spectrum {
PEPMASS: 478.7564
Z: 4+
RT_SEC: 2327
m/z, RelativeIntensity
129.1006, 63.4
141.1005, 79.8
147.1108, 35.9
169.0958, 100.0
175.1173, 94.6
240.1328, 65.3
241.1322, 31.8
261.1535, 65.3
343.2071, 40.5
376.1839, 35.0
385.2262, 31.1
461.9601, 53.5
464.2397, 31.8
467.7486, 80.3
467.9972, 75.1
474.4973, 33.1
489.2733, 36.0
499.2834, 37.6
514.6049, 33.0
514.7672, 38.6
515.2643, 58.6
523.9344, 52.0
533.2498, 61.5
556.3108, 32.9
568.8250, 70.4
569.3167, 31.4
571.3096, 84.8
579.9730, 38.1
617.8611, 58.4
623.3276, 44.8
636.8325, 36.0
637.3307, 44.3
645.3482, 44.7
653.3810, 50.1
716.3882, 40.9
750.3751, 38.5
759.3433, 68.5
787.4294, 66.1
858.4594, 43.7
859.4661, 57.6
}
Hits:
#1 TRRPEMLLRPESCPAR, 0.99
Modifications: none | Matched intensity: 39% | Protein's organism: Homo sapiens | Observed mass: 1910.996 Da | Stretches of unproven order: T1-E5, P10-E11, S12-C13, P14-A15
Annotation:
175.1173 y1
343.2071 y3
533.2498 y5
759.3433 y7
514.7672 y9(2+)
571.3096 y10(2+)
636.8325 y11(2+)
499.2834 b8(2+)
385.2262 b9(3+)
523.9344 b13(3+)
579.9730 b15(3+)
241.1322 b2-NH3
623.3276 b5-NH3
568.8250 b9-NH3(2+)
474.4973 precursor-NH3(4+)
637.3307 y11(2+) M+1

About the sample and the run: Material from Homo sapiens was analysed. Digested with trypsin. Fragmentation: HCD; instrument: Orbitrap Eclipse.